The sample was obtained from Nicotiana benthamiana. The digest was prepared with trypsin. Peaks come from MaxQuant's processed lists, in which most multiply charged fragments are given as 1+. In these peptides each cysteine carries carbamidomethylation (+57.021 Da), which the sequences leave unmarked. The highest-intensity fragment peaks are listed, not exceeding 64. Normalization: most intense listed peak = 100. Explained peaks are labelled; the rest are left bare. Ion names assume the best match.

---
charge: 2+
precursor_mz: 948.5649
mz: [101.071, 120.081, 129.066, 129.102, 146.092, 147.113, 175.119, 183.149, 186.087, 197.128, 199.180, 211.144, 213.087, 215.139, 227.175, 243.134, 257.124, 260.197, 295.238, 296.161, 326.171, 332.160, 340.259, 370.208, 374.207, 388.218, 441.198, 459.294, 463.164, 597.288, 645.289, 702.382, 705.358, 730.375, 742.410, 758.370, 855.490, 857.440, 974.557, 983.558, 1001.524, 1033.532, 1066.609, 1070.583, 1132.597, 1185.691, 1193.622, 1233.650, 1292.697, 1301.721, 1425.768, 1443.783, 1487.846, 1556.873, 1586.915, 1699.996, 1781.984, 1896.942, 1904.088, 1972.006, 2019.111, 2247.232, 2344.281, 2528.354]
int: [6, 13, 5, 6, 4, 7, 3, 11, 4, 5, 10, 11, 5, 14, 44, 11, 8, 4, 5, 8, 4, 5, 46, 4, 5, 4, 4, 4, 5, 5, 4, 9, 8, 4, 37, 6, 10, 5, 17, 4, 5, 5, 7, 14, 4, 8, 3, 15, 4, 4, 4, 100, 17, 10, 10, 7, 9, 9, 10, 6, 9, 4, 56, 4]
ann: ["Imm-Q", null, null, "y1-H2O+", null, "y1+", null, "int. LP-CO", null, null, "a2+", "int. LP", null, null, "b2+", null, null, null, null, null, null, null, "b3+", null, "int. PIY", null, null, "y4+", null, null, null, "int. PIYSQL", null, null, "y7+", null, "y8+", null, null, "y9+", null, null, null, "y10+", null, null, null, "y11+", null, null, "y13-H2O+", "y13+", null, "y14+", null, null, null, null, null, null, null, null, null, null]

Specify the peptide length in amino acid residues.
Residue count: 17.

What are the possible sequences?
- LLILPIYSQLPADLQAK: almost certain

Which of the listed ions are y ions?
y1, y4, y7, y8, y9, y10, y11, y13 and y14.

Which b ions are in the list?
b2 and b3.

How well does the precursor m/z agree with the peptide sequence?
The error is +1.1 ppm, given a calculated m/z of 948.5639.

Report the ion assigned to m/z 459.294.
The peak at m/z 459.294 belongs to y4+, i.e. the last 4 residues (LQAK), charge 1+.